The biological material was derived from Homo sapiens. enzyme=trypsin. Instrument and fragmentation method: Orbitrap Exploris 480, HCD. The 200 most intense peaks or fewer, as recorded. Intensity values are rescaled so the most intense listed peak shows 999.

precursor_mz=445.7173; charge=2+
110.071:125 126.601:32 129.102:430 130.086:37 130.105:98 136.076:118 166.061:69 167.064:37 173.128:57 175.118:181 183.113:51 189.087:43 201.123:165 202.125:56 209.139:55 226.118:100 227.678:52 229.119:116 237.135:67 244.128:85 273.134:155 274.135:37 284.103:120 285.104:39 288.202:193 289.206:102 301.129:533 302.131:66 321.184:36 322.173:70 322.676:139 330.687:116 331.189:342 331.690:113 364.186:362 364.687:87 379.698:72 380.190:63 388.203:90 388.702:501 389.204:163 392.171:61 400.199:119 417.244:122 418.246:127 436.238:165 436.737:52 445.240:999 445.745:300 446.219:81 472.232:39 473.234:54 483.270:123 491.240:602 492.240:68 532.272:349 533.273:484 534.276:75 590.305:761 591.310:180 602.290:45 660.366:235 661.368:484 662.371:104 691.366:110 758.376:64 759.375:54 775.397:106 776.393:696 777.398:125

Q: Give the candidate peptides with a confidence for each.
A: YHVVGC(+57.02)R (confidence 95%)

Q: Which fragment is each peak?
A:
| m/z | ion |
|---|---|
| 175.118 | y1 +R |
| 392.171 | y3 +GC(+57.02) |
| 491.240 | y4 +V |
| 590.305 | y5 +V |
| 364.186 | y6^2+ +H |
| 301.129 | b2 +YH |
| 400.199 | b3 +V |
| 273.134 | a2 |
| 110.071 | imm. H |
| 136.076 | imm. Y |
| 274.135 | a2 isotope |
| 302.131 | b2 isotope |
| 364.687 | y6^2+ isotope |
| 492.240 | y4 isotope |
| 591.310 | y5 isotope |